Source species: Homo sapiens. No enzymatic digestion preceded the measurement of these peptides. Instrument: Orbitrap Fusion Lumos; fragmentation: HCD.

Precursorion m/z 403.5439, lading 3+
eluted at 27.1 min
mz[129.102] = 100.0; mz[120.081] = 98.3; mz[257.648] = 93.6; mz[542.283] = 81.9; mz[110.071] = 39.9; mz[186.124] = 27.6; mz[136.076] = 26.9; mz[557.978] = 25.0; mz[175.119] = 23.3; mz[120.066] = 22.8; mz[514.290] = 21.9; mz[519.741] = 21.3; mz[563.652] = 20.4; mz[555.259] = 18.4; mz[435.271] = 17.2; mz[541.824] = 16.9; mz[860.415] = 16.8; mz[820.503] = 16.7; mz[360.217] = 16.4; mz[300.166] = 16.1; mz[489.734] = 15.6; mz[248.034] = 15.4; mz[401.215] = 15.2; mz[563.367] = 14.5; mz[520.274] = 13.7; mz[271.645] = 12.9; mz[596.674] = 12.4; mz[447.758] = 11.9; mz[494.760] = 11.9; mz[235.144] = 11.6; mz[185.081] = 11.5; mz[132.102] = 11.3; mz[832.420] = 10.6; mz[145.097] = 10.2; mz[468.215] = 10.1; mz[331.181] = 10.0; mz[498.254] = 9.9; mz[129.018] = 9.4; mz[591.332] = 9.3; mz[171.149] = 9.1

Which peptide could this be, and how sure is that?
FRTHFGGGKTT - 0.99

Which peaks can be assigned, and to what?
110.071: immonium H, 120.066: y1, 120.081: immonium F, 271.645: b4(2+), 300.166: internal GGGK, 494.760: b9(2+), 514.290: a4, 520.274: y6, 542.283: b4, 832.420: a8, 860.415: b8

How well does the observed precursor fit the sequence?
The calculated value is m/z 403.5439, and the resulting error is +0.1 ppm.

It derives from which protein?
Small ribosomal subunit protein eS24 (RPS24, P62847), residues 60 to 70.